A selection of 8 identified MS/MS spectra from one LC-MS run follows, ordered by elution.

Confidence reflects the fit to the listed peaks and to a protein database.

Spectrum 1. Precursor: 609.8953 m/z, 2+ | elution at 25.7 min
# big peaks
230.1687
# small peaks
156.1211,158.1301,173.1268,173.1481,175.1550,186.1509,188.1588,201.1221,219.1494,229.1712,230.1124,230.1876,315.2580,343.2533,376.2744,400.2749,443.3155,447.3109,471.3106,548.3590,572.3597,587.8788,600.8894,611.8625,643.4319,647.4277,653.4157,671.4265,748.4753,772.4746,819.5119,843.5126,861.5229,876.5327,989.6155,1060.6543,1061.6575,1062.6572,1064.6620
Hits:
- (tmt)-IGATVTAK(tmt) - 99%
Mass error: +0.9 ppm
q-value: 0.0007
Neutral mass: 1217.776 Da
Peak identities:
- y1, 376.2744
- y2, 447.3109
- y3, 548.3590
- y4, 647.4277
- y5, 748.4753
- y6, 819.5119
- y7, 876.5327
- b1, 343.2533
- b2, 400.2749
- b3, 471.3106
- b4, 572.3597
- b5, 671.4265
- b6, 772.4746
- b7, 843.5126
- b5-18, 653.4157
- a1, 315.2580
- a3, 443.3155
- a5, 643.4319
- precursor-18^2+, 600.8894
- int GAT, 230.1124
- whole tag, 230.1687

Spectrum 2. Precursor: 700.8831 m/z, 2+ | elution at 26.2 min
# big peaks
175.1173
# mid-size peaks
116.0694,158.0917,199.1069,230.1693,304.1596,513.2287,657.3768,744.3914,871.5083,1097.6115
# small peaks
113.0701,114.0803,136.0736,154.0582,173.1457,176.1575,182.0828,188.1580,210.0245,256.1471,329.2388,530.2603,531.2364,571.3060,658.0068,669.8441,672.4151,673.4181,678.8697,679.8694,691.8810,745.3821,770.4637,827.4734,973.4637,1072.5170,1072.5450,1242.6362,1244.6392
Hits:
- (tmt)-VVNDLTPEER - 99%
Mass error: +0.5 ppm
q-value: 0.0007
Neutral mass: 1399.752 Da
Peak identities:
- y1, 175.1173
- y2, 304.1596
- y4, 530.2603
- y6, 744.3914
- y8, 973.4637
- y9, 1072.5170
- b1, 329.2388
- b4, 657.3768
- b5, 770.4637
- b6, 871.5083
- b8, 1097.6115
- y1-17, 158.0917
- y4-17, 513.2287
- precursor-18^2+, 691.8810
- int TP, 199.1069
- whole tag, 230.1693

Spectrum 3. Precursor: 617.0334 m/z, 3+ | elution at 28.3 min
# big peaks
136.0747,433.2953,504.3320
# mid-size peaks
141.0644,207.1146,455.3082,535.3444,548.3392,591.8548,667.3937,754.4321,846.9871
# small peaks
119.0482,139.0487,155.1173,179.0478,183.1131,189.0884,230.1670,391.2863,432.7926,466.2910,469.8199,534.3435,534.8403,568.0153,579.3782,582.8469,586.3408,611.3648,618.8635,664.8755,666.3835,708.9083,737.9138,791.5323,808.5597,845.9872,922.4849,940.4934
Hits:
- (tmt)-RPLIVTGESYAGK(tmt) - 99%
Mass error: -4.9 ppm
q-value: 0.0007
Neutral mass: 1848.078 Da
Peak identities:
- y2, 433.2953
- y3, 504.3320
- y4, 667.3937
- y5, 754.4321
- y7, 940.4934
- b5, 808.5597
- b6^2+, 455.3082
- b8^2+, 548.3392
- b9^2+, 591.8548
- b11^2+, 708.9083
- y7-18, 922.4849
- b2-17, 466.2910
- b3-17, 579.3782
- b5-17, 791.5323
- b9-18^2+, 582.8469
- b10-17^2+, 664.8755
- precursor-17^3+, 611.3648
- Imm-Y, 136.0747

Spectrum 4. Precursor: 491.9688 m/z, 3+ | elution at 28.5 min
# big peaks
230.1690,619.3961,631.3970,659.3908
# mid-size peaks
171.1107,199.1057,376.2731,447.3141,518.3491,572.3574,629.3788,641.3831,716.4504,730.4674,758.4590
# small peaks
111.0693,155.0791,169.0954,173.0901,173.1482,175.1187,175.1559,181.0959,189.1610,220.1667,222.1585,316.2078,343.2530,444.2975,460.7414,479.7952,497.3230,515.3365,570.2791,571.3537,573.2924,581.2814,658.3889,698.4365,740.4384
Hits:
- (tmt)-LTAGSVPTAAK(tmt) - 90%
Mass error: -8.3 ppm
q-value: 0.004
Neutral mass: 1472.885 Da
Peak identities:
- y1, 376.2731
- y2, 447.3141
- y3, 518.3491
- y4, 619.3961
- y5, 716.4504
- b1, 343.2530
- b2, 444.2975
- b3, 515.3365
- b4, 572.3574
- b5, 659.3908
- b6, 758.4590
- y5-18, 698.4365
- b3-18, 497.3230
- b5-18, 641.3831
- b6-18, 740.4384
- a5, 631.3970
- a6, 730.4674
- int PT-28, 171.1107
- int TA, 173.0901
- int PT-18, 181.0959
- int PT, 199.1057
- whole tag, 230.1690

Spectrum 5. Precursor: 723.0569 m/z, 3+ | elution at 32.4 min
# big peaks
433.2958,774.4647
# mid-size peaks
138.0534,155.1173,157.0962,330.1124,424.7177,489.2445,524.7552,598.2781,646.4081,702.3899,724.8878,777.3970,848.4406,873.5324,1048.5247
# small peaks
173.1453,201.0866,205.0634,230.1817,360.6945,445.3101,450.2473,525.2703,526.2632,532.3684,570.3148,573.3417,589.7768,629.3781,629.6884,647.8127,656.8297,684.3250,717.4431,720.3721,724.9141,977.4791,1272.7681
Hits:
- (tmt)-ITEM(ox)GAEAM(ox)VVGANVGK(tmt) - 99%
Mass error: +2.7 ppm
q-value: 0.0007
Neutral mass: 2166.149 Da
Peak identities:
- y2, 433.2958
- y3, 532.3684
- y4, 646.4081
- y5, 717.4431
- y6, 774.4647
- y7, 873.5324
- b3, 573.3417
- b4, 720.3721
- b5, 777.3970
- b6, 848.4406
- b7, 977.4791
- b8, 1048.5247
- y4-17, 629.3781
- int VG, 157.0962
- int AE, 201.0866
- int M(ox)G, 205.0634

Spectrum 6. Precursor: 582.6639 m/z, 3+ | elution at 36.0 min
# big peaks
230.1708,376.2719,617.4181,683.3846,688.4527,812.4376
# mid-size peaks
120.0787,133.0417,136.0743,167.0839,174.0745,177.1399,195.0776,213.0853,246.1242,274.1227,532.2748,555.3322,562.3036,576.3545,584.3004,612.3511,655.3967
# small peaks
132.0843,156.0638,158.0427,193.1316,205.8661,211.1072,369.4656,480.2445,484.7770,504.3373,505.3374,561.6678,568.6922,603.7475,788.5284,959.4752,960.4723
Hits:
- (tmt)-LPDGAEM(ox)VALQK(tmt) - 99%
Mass error: -5.7 ppm
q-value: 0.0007
Neutral mass: 1744.970 Da
Peak identities:
- y1, 376.2719
- y2, 504.3373
- y3, 617.4181
- y4, 688.4527
- b3, 555.3322
- b4, 612.3511
- b5, 683.3846
- b6, 812.4376
- b7, 959.4752
- a5, 655.3967
- int PD, 213.0853
- whole tag, 230.1708
- b7 M+1, 960.4723

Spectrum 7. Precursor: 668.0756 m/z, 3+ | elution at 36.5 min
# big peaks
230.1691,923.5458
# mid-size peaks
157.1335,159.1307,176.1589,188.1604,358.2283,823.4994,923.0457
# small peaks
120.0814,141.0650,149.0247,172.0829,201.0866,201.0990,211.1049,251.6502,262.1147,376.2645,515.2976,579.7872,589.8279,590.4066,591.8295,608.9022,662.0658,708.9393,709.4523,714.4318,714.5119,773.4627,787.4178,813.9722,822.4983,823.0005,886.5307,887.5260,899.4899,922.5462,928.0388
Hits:
- (tmt)-QVEAELEQLK(tmt)K(tmt) - 90%
Mass error: -1.4 ppm
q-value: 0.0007
Neutral mass: 2001.205 Da
Peak identities:
- y6^2+, 608.9022
- y8^2+, 708.9393
- y9^2+, 773.4627
- y10^2+, 823.0005
- b1, 358.2283
- b6, 899.4899
- b10^2+, 813.9722
- precursor-18^3+, 662.0658
- whole tag, 230.1691

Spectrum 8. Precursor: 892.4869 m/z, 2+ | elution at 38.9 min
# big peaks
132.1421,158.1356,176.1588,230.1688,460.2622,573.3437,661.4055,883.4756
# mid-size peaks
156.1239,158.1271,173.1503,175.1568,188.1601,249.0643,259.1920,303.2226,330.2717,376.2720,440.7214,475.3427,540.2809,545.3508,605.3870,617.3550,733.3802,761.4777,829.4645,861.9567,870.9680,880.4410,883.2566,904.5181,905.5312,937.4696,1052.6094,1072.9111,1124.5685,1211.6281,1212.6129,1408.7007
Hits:
- (tmt)-TEIC(cam)FGSVGEVK(tmt) - 99%
Mass error: +0.0 ppm
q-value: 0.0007
Neutral mass: 1782.959 Da
Peak identities:
- y1, 376.2720
- y2, 475.3427
- y4, 661.4055
- y7, 904.5181
- y9, 1211.6281
- b2, 460.2622
- b3, 573.3437
- b4, 733.3802
- b5, 880.4410
- b6, 937.4696
- b11, 1408.7007
- a1, 303.2226
- a3, 545.3508
- precursor-18^2+, 883.4756
- whole tag, 230.1688

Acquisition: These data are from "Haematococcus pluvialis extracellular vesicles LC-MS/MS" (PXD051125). Sample details: organism: Haematococcus pluvialis; material: extracellular vesicles from culture medium; treatment: high light (350 µmol/m2/s) and sodium acetate (45 mM) stress; extract: exosome protein extraction kit, tryptic peptides; method: TMT labelling, HPLC fractionation, LC-MS/MS. Proteins were cut into peptides with trypsin.